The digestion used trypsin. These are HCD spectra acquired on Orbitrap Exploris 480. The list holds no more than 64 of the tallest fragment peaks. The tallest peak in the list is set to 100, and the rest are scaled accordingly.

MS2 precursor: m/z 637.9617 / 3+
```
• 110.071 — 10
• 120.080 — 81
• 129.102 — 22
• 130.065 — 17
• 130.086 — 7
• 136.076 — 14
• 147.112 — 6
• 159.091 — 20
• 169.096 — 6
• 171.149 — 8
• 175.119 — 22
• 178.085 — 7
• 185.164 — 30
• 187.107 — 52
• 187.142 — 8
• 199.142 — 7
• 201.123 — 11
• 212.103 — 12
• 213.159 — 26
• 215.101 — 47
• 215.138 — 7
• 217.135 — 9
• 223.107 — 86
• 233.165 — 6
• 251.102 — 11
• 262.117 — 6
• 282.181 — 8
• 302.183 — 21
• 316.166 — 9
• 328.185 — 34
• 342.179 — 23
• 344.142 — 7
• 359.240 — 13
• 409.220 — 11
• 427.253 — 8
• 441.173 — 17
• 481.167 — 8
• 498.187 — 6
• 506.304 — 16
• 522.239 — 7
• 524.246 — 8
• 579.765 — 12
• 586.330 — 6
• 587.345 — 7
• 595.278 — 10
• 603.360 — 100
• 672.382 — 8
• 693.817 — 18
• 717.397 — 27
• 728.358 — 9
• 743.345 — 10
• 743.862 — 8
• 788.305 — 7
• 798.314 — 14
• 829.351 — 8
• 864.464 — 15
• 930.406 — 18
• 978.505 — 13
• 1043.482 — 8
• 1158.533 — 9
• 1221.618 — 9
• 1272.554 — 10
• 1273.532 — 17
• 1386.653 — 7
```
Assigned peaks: y1 at 175.119 | y3 at 359.240 | y4 at 506.304 | y5 at 603.360 | y5 2+ at 302.183 | y6 at 717.397 | y7 at 864.464 | y8 at 978.505 | y10 at 1221.618 | b2 at 251.102 | y5-NH3 at 586.330 | a2 at 223.107 | internal-PN at 212.103 | internal-NF at 262.117 | internal-PFA at 316.166 | internal-PNND at 441.173 | imm(F) at 120.080 | imm(Y) at 136.076 | imm(W) at 159.091
Proposed sequence: SYPNNDGWNFNPFALR
Confidence: confident
Modifications: none
Chemical formula: C88H118N24O25
Monoisotopic mass: 1910.8700 Da
Explained intensity: 46%
Backbone bonds with an ion: 9 of 15
Measured neutral mass: 1910.863 Da
Order not shown by the fragments: S1-Y2, P3-D6, G7-W8, A14-L15